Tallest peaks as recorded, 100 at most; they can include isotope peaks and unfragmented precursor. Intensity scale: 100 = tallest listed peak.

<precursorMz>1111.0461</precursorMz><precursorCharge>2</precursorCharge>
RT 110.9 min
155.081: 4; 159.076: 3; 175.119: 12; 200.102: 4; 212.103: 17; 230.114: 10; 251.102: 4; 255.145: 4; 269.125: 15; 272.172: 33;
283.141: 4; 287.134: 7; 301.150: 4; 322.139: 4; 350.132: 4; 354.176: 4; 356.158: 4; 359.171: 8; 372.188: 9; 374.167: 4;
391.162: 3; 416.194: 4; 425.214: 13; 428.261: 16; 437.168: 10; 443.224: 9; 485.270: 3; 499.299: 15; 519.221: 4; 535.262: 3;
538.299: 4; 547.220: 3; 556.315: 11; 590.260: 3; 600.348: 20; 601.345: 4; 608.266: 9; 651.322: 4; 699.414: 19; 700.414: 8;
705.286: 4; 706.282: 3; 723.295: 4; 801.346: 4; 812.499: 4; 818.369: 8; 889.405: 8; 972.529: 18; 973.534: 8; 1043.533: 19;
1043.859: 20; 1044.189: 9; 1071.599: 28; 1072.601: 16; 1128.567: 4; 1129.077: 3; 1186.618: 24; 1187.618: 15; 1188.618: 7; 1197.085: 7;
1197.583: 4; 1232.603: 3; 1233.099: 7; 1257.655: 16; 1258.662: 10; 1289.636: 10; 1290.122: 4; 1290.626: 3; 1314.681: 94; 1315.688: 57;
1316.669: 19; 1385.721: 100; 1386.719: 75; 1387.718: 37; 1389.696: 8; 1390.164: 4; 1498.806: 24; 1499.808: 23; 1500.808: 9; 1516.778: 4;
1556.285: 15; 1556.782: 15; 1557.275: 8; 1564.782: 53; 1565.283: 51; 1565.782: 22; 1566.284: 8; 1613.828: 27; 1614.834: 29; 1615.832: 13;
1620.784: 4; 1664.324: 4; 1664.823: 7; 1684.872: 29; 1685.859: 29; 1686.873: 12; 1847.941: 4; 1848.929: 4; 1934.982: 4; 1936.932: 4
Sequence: GTQSYADIAGADVC[Carbamidomethyl]IVTAGVPR
Confidence in the match: secure, 99%
PTMs: carbamidomethylation on C14
Chemical formula: C94H153N27O33S
Monoisotopic mass: 2220.0845 Da
Bond coverage: 19 of 21
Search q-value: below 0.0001
Protein: Malate dehydrogenase (mdh, Q5LXE1)
Taxon: Ruegeria pomeroyi
Order taken from the database: G1-T2, G19-V20
Interpreted peaks: 175.119 (y1), 272.172 (y2), 428.261 (y4), 499.299 (y5), 600.348 (y6), 699.414 (y7), 812.499 (y8), 972.529 (y9), 1071.599 (y10), 1186.618 (y11), 1257.655 (y12), 1314.681 (y13), 1385.721 (y14), 1498.806 (y15), 1613.828 (y16), 1684.872 (y17), 1847.941 (y18), 159.076 (b2), 287.134 (b3), 374.167 (b4), 608.266 (b6), 723.295 (b7), 255.145 (y2-NH3), 269.125 (b3-H2O), 356.158 (b4-H2O), 519.221 (b5-H2O), 590.260 (b6-H2O), 705.286 (b7-H2O), 818.369 (b8-H2O), 889.405 (b9-H2O), 200.102 (int. AGA), 212.103 (int. TQ-H2O), 230.114 (int. TQ), 251.102 (int. SY), 322.139 (int. SYA), 350.132 (int. YAD), 437.168 (int. SYAD), 700.414 (y7 isotope), 973.534 (y9 isotope), 1072.601 (y10 isotope), 1187.618 (y11 isotope), 1188.618 (y11 2nd isotope), 1258.662 (y12 isotope), 1315.688 (y13 isotope), 1386.719 (y14 isotope), 1387.718 (y14 2nd isotope), 1499.808 (y15 isotope), 1500.808 (y15 2nd isotope), 1614.834 (y16 isotope), 1615.832 (y16 2nd isotope), 1848.929 (y18 isotope)

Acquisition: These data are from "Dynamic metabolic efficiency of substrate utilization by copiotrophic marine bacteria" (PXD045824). The study's record names Alteromonas macleodii and Ruegeria pomeroyi DSS-3. Protease: trypsin. MS used: Orbitrap Fusion.